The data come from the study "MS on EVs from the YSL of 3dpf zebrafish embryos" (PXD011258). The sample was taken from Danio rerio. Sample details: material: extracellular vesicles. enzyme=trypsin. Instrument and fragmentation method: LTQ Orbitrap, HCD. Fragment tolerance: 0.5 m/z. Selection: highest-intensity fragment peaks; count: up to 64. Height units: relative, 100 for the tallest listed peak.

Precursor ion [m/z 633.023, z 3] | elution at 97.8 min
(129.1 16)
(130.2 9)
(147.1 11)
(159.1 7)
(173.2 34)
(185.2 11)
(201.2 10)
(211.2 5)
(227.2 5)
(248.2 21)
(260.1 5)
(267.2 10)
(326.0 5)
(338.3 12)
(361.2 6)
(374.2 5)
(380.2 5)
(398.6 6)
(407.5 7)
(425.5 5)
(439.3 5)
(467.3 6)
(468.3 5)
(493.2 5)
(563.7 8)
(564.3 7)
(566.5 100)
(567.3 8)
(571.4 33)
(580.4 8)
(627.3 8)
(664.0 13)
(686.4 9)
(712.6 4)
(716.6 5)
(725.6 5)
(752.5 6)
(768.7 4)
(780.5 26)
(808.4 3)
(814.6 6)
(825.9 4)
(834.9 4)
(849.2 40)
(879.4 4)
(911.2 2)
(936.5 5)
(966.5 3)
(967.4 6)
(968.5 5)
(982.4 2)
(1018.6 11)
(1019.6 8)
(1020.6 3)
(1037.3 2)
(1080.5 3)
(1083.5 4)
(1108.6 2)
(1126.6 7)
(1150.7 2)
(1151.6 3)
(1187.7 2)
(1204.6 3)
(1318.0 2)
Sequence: TVHEILWGFKDPLLTK 0.99
Modified residues: none; Formula: C91H141N21O23; Bonds covered: 14 of 15; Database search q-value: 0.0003; Protein: Lysosome membrane protein 2a (scarb2a, Q8JGR8); Protein's organism: Danio rerio; Precursor neutral mass: 1896.047 Da
Fragment ions: 147.1 -> y1+ +K, 248.2 -> y2+ +T, 361.2 -> y3+ +L, 571.4 -> y5+ +PL, 686.4 -> y6+ +D, 814.6 -> y7+ +K, 1018.6 -> y9+ +GF, 1204.6 -> y10+ +W, 780.5 -> y13++ +EIL, 849.2 -> y14++ +H, 566.5 -> y14+++, 201.2 -> b2+ +TV, 338.3 -> b3+ +H, 467.3 -> b4+ +E, 580.4 -> b5+ +I, 879.4 -> b7+ +LW, 936.5 -> b8+ +G, 1083.5 -> b9+ +F, 664.0 -> b11++ +KD, 712.6 -> b12++ +P, 129.1 -> y1-H2O+, 1187.7 -> y10-NH3+, 173.2 -> a2+, 627.3 -> precursor-H2O+++, 159.1 -> Imm-W, 1019.6 -> y9+ 13C